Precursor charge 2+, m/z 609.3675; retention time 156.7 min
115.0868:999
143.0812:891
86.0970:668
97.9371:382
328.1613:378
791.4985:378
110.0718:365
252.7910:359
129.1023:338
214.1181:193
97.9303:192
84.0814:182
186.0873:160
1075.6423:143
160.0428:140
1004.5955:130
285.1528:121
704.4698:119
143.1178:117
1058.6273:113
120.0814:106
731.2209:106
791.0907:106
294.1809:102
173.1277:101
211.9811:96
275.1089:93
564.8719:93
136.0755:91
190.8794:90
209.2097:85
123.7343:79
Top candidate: (carb)-VANVSLLALFK - fairly confident
Mods: carbamylation on the N-terminus
Elemental formula: C57H96N14O15
Backbone bonds with an ion: 6 of 10
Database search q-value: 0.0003
Protein match: Small ribosomal subunit protein uS12 (NEMVEDRAFT_v1g177191, A7RFJ1)
Residues the ladder does not order: L6-L9, F10-K11
Assignments: a(1) 115.09, b(1) 143.08, immonium L/I 86.10, b(3) 328.16, y(7) 791.50, y(1)-18 129.10, b(2) 214.12, immonium K-17 84.08, internal-AN 186.09, y(10) 1075.64, internal-ANV 285.15, y(6) 704.47, y(10)-17 1058.63, immonium F 120.08, y(2) 294.18

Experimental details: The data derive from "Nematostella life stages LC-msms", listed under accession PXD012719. Species sampled: Nematostella vectensis. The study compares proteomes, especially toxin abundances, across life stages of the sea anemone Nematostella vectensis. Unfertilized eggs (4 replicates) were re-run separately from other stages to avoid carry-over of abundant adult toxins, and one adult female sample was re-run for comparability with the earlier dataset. Protein cleavage by trypsin. MS/MS on Q Exactive, fragmentation by HCD.